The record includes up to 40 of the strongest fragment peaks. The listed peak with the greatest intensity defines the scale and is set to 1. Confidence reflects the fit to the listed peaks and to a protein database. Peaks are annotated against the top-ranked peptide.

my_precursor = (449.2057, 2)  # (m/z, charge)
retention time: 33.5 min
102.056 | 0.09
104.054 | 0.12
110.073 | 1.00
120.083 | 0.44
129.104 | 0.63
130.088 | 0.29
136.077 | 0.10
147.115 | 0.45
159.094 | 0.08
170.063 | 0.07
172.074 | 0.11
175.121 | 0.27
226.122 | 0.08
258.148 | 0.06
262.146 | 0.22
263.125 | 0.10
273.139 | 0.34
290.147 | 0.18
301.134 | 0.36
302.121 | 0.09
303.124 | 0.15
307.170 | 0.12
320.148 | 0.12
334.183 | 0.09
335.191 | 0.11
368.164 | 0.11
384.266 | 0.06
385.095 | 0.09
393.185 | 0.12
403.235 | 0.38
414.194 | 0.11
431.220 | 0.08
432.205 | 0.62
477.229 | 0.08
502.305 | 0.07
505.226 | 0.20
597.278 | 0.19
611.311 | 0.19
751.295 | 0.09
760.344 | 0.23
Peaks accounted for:
| m/z | ion |
|---|---|
| 147.115 | y1 |
| 262.146 | y2 |
| 393.185 | y3 |
| 597.278 | y5 |
| 760.344 | y6 |
| 301.134 | b2 |
| 505.226 | b4 |
| 751.295 | b6 |
| 129.104 | y1-18 |
| 130.088 | y1-17 |
| 273.139 | a2 |
| 477.229 | a4 |
| 368.164 | internal-YGF |
| 104.054 | immonium M |
| 110.073 | immonium H |
| 120.083 | immonium F |
| 136.077 | immonium Y |
First choice: HYGFMDK, 0.98
PTMs: none | Share of listed intensity explained: 60% | Cleavages seen: 5 of 6 | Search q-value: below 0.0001 | Source protein: Nicotinamide-nucleotide adenylyltransferase (C122C_1921, A0A9Q3XV31) | Organism: Leuconostoc gasicomitatum | Neutral mass: 896.397 Da

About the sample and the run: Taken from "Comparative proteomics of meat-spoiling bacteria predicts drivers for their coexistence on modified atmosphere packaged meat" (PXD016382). The sample: material: bacterial cells; medium: meat simulation medium; time: exponential growth phase. Cleaved with trypsin. Mass spectrometer Q Exactive HF-X, fragmentation HCD.